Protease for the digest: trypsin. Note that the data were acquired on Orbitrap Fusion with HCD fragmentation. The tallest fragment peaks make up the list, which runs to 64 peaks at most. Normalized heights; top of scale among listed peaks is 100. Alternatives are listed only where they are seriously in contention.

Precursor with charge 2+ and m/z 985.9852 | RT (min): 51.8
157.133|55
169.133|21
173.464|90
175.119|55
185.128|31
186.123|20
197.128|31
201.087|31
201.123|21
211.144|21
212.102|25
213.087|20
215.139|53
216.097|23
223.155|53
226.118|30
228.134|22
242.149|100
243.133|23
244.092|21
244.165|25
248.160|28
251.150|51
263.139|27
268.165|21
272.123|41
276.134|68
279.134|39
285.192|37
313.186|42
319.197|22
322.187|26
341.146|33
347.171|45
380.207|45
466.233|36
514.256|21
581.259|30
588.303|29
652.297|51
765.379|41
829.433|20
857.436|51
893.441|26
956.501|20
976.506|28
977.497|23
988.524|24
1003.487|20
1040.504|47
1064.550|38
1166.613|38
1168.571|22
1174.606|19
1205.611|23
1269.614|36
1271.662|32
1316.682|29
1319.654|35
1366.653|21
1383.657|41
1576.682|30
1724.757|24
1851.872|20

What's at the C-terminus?
Lysine, i.e. K.

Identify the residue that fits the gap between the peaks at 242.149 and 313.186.
With a residue mass of 71.037, alanine (A) matches the gap of 71.037.

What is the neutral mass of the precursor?
Evaluating 2 × (m/z − 1.00728) gives 1969.956 Da.

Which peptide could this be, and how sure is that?
AIGAFQNTQFQLADM(ox)ATK
Estimated confidence: 0.99

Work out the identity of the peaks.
[(248.16, "y2"), (319.20, "y3"), (466.23, "y4"), (581.26, "y5"), (652.30, "y6"), (765.38, "y7"), (893.44, "y8"), (1040.50, "y9"), (1168.57, "y10"), (1269.61, "y11"), (1383.66, "y12"), (185.13, "b2"), (242.15, "b3"), (313.19, "b4"), (976.51, "y9-CH4SO"), (1205.61, "y11-CH4SO"), (1319.65, "y12-CH4SO"), (157.13, "a2"), (285.19, "a4"), (276.13, "int GAF"), (347.17, "int AFQ")]

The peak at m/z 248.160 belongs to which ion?
Ion y2 is the peak at m/z 248.160: the last 2 residues (TK), charge 1+.

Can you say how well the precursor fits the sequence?
With a calculated m/z of 985.9857, the error comes to -0.5 ppm.

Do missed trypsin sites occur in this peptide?
It has none.

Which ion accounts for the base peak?
The ion at m/z 242.149 is b3, corresponding to the first 3 residues (AIG), charge 1+.